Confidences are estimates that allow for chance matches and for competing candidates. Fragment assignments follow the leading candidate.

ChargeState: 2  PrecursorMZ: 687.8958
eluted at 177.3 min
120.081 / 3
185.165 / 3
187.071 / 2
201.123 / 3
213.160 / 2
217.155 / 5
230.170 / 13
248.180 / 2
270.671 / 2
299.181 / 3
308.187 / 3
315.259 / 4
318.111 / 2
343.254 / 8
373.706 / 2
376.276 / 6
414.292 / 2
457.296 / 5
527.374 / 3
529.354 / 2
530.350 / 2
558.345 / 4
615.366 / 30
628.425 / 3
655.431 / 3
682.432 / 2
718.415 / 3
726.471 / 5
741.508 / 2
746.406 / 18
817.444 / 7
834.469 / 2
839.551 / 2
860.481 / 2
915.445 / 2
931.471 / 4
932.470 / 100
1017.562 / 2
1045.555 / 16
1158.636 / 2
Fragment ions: 217.16 y2+ | 343.25 b1+ | 457.30 b2+ | 558.35 b3+ | 615.37 b4+ | 746.41 b5+ | 817.44 b6+ | 932.47 b7+ | 1045.56 b8+ | 1158.64 b9+ | 915.45 b7-NH3+ | 315.26 a1+ | 530.35 a3+ | 718.42 a5+ | 1017.56 a8+ | 185.17 LV-CO internal | 187.07 AD internal | 213.16 LV internal | 318.11 MAD internal | 230.17 whole tag
Candidate: (tmt)-INTGMADILVV 0.99
Molecular formula: C58[13C]4H108N13[15N]O18S
Monoisotopic mass: 1373.7791 Da
Mass error: -1.5 ppm
Bonds covered: 9 of 10
Protein match: Macrophage metalloelastase (MMP12, P39900)
Protein positions: 152-162
Organism: Homo sapiens
Observed mass: 1373.777 Da
Cleavage: one end was not made by the enzyme

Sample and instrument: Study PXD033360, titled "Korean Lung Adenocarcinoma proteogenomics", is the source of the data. Taxonomy: Homo sapiens. Recorded for this sample: material: lung tissue; clinical group: never-smoker lung adenocarcinoma without EGFR or ALK alteration; extract: tryptic peptides, high-pH reversed-phase fraction, global proteome; fraction: 3. The sample was digested using trypsin. Which instrument and fragmentation? Q Exactive and HCD.